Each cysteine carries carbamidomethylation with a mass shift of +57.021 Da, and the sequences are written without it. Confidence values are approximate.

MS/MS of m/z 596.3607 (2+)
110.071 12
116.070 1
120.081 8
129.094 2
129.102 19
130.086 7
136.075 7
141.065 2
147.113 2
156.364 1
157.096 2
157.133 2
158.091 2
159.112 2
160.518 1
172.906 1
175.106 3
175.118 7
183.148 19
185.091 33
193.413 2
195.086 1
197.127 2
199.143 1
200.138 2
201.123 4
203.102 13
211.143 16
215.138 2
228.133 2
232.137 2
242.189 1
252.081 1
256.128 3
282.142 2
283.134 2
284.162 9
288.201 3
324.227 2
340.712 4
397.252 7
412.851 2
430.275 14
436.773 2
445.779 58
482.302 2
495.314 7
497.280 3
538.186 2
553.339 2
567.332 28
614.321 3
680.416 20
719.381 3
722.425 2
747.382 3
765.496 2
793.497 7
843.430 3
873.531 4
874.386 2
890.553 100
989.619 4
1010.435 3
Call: TTVPLLHAAIR (confidence 99%)
Molecular formula: C54H94N16O14
Error: -5.6 ppm
Taxon: Homo sapiens
Observed mass: 1190.707 Da
Residues whose order the peaks leave open: none
Assigned peaks: 110.071 is imm H, 158.091 is y(1)-NH3, 175.106 is a(2), 175.118 is y(1), 183.148 is internal PL-CO, 185.091 is b(2)-H2O, 197.127 is internal VP, 201.123 is internal TV, 203.102 is b(2), 211.143 is internal PL, 284.162 is b(3)-H2O, 288.201 is y(2), 324.227 is internal PLL, 340.712 is y(6)^2+, 397.252 is y(7)^2+, 430.275 is y(4), 445.779 is y(8)^2+, 495.314 is y(9)^2+, 567.332 is y(5), 680.416 is y(6), 793.497 is y(7), 873.531 is y(8)-NH3, 890.553 is y(8), 989.619 is y(9)

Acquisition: The sample originates from Homo sapiens. How were the ions fragmented? By HCD.